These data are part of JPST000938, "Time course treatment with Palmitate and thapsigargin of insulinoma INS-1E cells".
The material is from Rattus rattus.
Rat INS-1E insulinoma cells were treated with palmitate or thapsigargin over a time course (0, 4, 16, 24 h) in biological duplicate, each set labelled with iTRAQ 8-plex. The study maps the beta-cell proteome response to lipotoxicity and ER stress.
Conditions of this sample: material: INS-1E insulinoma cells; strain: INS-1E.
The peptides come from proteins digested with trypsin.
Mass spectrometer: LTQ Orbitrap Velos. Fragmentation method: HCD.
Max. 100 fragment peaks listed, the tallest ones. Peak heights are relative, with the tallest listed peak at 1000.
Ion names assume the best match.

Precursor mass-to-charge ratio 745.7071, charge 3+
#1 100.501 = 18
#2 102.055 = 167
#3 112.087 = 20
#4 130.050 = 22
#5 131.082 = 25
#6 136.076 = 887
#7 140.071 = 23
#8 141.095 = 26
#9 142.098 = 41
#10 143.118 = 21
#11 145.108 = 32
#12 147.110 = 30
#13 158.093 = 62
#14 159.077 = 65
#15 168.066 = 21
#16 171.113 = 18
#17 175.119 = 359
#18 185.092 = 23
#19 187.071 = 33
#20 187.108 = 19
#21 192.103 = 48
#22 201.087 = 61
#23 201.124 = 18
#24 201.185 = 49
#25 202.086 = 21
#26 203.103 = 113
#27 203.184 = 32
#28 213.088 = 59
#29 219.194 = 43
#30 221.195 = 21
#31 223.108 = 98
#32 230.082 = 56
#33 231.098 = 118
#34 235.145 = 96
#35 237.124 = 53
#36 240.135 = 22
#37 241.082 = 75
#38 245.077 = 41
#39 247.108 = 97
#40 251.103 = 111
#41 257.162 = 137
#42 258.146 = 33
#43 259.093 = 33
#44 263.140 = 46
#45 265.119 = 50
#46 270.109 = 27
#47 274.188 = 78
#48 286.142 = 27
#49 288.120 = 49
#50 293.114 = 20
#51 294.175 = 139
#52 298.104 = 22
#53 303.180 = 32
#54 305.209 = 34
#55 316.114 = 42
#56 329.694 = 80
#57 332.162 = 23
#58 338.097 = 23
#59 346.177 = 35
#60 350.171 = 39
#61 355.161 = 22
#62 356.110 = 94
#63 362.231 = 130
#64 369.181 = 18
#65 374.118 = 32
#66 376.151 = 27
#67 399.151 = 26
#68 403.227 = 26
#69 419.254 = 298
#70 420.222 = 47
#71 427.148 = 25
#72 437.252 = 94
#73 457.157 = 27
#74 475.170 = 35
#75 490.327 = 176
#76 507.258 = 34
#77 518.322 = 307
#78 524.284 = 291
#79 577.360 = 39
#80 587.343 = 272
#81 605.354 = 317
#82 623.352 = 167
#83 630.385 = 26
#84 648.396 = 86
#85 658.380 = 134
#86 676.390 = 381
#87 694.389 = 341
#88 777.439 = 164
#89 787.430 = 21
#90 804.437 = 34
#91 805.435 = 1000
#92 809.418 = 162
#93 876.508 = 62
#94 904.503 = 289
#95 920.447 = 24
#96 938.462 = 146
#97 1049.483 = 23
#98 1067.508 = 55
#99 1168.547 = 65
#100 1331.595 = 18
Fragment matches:
ion	m/z
y1	175.12
y2	274.19
y3	437.25
y4	524.28
y5	623.35
y6	694.39
y7	809.42
y8	938.46
y9	1067.51
y10	1168.55
y11	1331.60
b1	362.23
b2	419.25
b3	518.32
b4	605.35
b5	676.39
b6	805.44
b7	904.50
y1-NH3	158.09
y2-NH3	257.16
y3-NH3	420.22
y4-NH3	507.26
y5-H2O++	303.18
y8-H2O	920.45
y9-H2O	1049.48
b4-H2O	587.34
b5-H2O	658.38
b6-H2O	787.43
a3	490.33
a4	577.36
a5	648.40
a6	777.44
a7	876.51
internal SA-CO	131.08
internal AV-CO	143.12
internal SA	159.08
internal AV	171.11
internal DA	187.07
internal VS	187.11
internal AE	201.09
internal TE-CO	203.10
internal TE-H2O	213.09
internal SY-CO	223.11
internal TE	231.10
internal VY-CO	235.15
internal YT-CO	237.12
internal VSA-H2O	240.14
internal EE-H2O	241.08
internal ED	245.08
internal YT-H2O	247.11
internal SY	251.10
internal VSA	258.15
internal EE	259.09
internal VY	263.14
internal YT	265.12
internal SAE-H2O	270.11
internal DAV	286.14
internal SAE	288.12
internal EDA-H2O	298.10
internal EDA	316.11
internal VSY-H2O	332.16
internal VSY	350.17
internal EED-H2O	356.11
internal EED	374.12
internal TEED	475.17
imm(E)	102.06
imm(R-NH3)	112.09
imm(Y)	136.08
whole tag	305.21
Best hit: [+304.2054]-GGVSAEVYTEEDAVSYVR 0.99
Modifications: an iTRAQ 8-plex tag on the N-terminus | Elemental formula: C90[13C]7H151N24[15N]O35 | Calculated monoisotopic mass: 2234.1010 Da | Bonds covered: 17 of 17